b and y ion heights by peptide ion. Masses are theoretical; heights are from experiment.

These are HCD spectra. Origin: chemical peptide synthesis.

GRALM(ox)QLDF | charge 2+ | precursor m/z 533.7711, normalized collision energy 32
166.086 93 y1
273.147 21 b5(2+)
281.113 46 y2
285.167 7 b3
337.176 17 b6(2+)
398.251 22 b4
545.286 55 b5
673.345 100 b6
786.429 52 b7
901.456 61 b8

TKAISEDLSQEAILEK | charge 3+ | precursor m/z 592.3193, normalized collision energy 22
147.113 20 y1
230.150 16 b2
251.665 1 y4(2+)
276.155 24 y2
301.187 4 b3
315.676 2 b6(2+)
351.705 3 y6(2+)
373.190 19 b7(2+)
389.239 47 y3
414.271 37 b4
415.735 69 y7(2+)
429.732 24 b8(2+)
459.251 68 y8(2+)
473.248 31 b9(2+)
501.303 5 b5
502.324 30 y4
515.793 13 y9(2+)
537.277 15 b10(2+)
573.361 67 y5
601.799 31 b11(2+)
630.346 12 b6
637.317 24 b12(2+)
637.827 16 y11(2+)
681.343 18 y12(2+)
693.859 17 b13(2+)
702.403 100 y6
737.885 2 y13(2+)
745.373 85 b7
750.401 6 b14(2+)
773.404 4 y14(2+)
814.923 7 b15(2+)
830.462 69 y7
858.457 56 b8
917.494 71 y8
945.489 20 b9
1030.578 4 y9
1073.547 5 b10
1145.605 4 y10
1202.590 1 b11
1273.627 4 b12
1386.711 1 b13

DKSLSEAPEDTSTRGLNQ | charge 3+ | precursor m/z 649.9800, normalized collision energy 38
147.076 100 y1
244.129 70 b2
261.119 50 y2
331.161 42 b3
366.182 4 b7(2+)
444.245 26 b4
536.743 7 b10(2+)
587.326 22 y5
609.291 12 y11(2+)
660.320 32 b6
688.374 58 y6
731.357 84 b7
775.406 92 y7
876.453 64 y8
957.452 27 b9
991.480 66 y9
1120.523 32 y10
1217.576 18 y11

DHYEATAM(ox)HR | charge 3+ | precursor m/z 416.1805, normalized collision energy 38
156.593 9 y2(2+)
175.119 58 y1
253.093 100 b2
312.178 40 y2
416.156 43 b3
459.213 16 y3
530.250 10 y4
545.199 36 b4
616.236 9 b5

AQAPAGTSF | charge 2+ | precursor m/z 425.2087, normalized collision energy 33
166.086 100 y1
200.103 33 b2
253.118 31 y2
271.140 9 b3
496.251 5 b6
579.277 5 y6
597.299 3 b7

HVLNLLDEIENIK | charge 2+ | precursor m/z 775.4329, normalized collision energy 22
147.113 12 y1
237.135 100 b2
260.197 5 y2
350.219 19 b3
374.240 13 y3
464.262 10 b4
503.282 9 y4
577.346 22 b5
616.366 8 y5
645.838 5 b11(2+)
690.430 15 b6
702.380 14 b12(2+)
706.903 4 y12(2+)
745.409 14 y6
805.457 10 b7
860.436 20 y7
934.499 5 b8
973.520 24 y8
1047.583 12 b9
1086.604 8 y9
1176.626 9 b10
1200.647 19 y10
1290.669 7 b11
1313.731 90 y11
1403.753 6 b12
1412.800 15 y12

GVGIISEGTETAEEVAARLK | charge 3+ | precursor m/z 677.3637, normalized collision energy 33
147.113 7 y1
157.097 31 b2
214.119 66 b3
260.197 7 y2
327.203 34 b4
416.298 12 y3
440.287 4 b5
458.267 1 y8(2+)
487.335 20 y4
493.785 1 y9(2+)
527.319 1 b6
544.309 6 y10(2+)
558.372 47 y5
608.830 5 y11(2+)
657.441 27 y6
659.354 8 y12(2+)
687.865 37 y13(2+)
752.386 26 y14(2+)
786.483 33 y7
795.902 100 y15(2+)
852.444 77 y16(2+)
908.986 3 y17(2+)
915.526 38 y8
937.497 20 y18(2+)
986.563 39 y9
1087.611 40 y10
1115.558 1 b12
1216.653 18 y11
1317.701 7 y12
1374.722 15 y13
1503.765 3 y14
1590.797 4 y15

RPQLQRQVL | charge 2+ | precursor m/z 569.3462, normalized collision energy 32
132.102 15 y1
231.170 18 y2
254.161 19 b2
382.220 17 b3
390.235 83 b6(2+)
454.265 37 b7(2+)
491.296 21 y8(2+)
495.304 37 b4
503.799 54 b8(2+)
623.362 39 b5
643.389 10 y5
756.473 15 y6
779.464 17 b6
884.531 15 y7
981.584 100 y8

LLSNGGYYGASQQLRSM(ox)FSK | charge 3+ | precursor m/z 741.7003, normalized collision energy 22
147.113 3 y1
227.175 37 b2
314.207 8 b3
428.250 2 b4
485.272 2 b5
614.311 2 y10(2+)
649.830 4 y11(2+)
678.340 16 y12(2+)
759.872 23 y13(2+)
841.404 12 y14(2+)
869.914 16 y15(2+)
898.425 19 y16(2+)
955.447 21 y17(2+)
998.963 100 y18(2+)
1055.505 5 y19(2+)

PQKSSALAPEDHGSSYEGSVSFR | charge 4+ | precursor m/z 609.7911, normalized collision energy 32
175.119 12 y1
226.119 28 b2
254.648 5 y4(2+)
298.164 1 y5(2+)
300.161 3 b6(2+)
322.187 15 y2
326.674 6 y6(2+)
354.214 14 b3
356.703 13 b7(2+)
392.222 7 b8(2+)
409.219 80 y3
441.246 5 b4
469.228 1 b14(3+)
498.239 3 b15(3+)
508.288 35 y4
528.278 4 b5
551.909 5 y15(3+)
552.594 2 b16(3+)
562.783 1 b11(2+)
595.320 26 y5
599.315 15 b6
631.312 1 b12(2+)
652.341 100 y6
656.799 11 y12(2+)
659.823 2 b13(2+)
703.339 3 b14(2+)
712.399 14 b7
714.313 8 y13(2+)
746.855 16 b15(2+)
778.834 4 y14(2+)
780.368 2 y22(3+)
781.384 28 y7
783.436 23 b8
827.361 87 y15(2+)
862.879 20 y16(2+)
892.908 4 b17(2+)
919.421 4 y17(2+)
921.419 5 b18(2+)
944.447 8 y8
1031.479 5 y9
1118.511 5 y10
1175.533 10 y11
1312.592 3 y12

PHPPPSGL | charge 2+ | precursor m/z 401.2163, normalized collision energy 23
132.102 56 y1
189.123 79 y2
215.116 2 b4(2+)
235.119 68 b2
263.642 6 b5(2+)
276.155 9 y3
307.158 7 b6(2+)
332.172 7 b3
335.669 11 b7(2+)
373.208 20 y4
429.224 36 b4
470.261 14 y5
526.277 8 b5
567.314 66 y6
613.309 51 b6
670.331 100 b7
704.373 2 y7

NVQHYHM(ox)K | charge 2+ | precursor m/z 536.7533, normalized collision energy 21
147.113 31 y1
214.119 84 b2
294.148 63 y2
342.177 19 b3
430.198 95 y6(2+)
431.207 36 y3
463.701 50 b7(2+)
479.236 55 b4
479.732 48 y7(2+)
594.270 43 y4
642.299 29 b5
731.329 100 y5
779.358 58 b6
859.388 86 y6
926.394 28 b7

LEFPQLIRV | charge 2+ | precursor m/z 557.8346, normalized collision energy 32
243.134 63 b2
274.187 5 y2
314.711 1 y5(2+)
363.237 58 y6(2+)
387.271 5 y3
390.202 4 b3
436.771 25 y7(2+)
500.355 13 y4
628.414 18 y5
725.467 100 y6
728.398 1 b6
872.535 46 y7
1001.578 9 y8

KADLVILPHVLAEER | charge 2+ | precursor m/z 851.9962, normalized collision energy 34
175.119 10 y1
200.139 2 b2
304.162 10 y2
315.166 11 b3
427.230 2 y7(2+)
428.250 11 b4
433.204 1 y3
475.756 4 y8(2+)
504.241 4 y4
527.319 16 b5
532.298 2 y9(2+)
617.325 6 y5
640.403 14 b6
716.394 5 y6
753.487 7 b7
787.949 1 y14(2+)
853.453 5 y7
950.505 100 y8
1063.589 36 y9
1176.674 46 y10
1275.742 18 y11
1388.826 6 y12
1399.831 1 b13
1503.853 3 y13
1574.890 3 y14